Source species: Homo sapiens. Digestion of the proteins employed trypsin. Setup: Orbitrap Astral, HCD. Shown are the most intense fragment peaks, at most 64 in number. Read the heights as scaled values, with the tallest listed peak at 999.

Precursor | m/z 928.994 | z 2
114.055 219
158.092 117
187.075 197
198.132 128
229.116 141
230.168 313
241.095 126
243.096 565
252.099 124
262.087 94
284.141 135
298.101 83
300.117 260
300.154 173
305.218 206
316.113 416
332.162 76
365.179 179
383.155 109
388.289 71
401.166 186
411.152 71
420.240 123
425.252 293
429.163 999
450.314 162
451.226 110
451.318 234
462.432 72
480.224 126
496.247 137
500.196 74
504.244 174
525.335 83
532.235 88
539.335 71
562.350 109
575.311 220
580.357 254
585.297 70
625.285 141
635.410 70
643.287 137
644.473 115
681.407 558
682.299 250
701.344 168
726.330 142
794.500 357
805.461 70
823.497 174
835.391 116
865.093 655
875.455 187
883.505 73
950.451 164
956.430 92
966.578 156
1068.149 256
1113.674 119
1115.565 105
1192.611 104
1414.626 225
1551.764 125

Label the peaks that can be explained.
- 114.055: b1
- 243.096: b2
- 298.101: int(EGE-H2O)
- 300.117: b3
- 300.154: int(GEI)
- 316.113: int(EGE)
- 401.166: a4
- 411.152: b4-H2O
- 429.163: b4
- 451.318: y1
- 562.350: y2-H2O
- 580.357: y2
- 625.285: b6-H2O
- 643.287: b6
- 681.407: y3
- 726.330: b7-H2O
- 794.500: y4
- 966.578: y6

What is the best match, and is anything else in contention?
[Acetyl]-AEGEITTFTALTEK[TMTpro]
Estimated probability: 99%

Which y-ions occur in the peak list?
y1, y2, y3, y4 and y6.

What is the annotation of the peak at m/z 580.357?
The peak at m/z 580.357 is y2: the last 2 residues (EK), charge 1+.

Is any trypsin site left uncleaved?
No missed cleavages.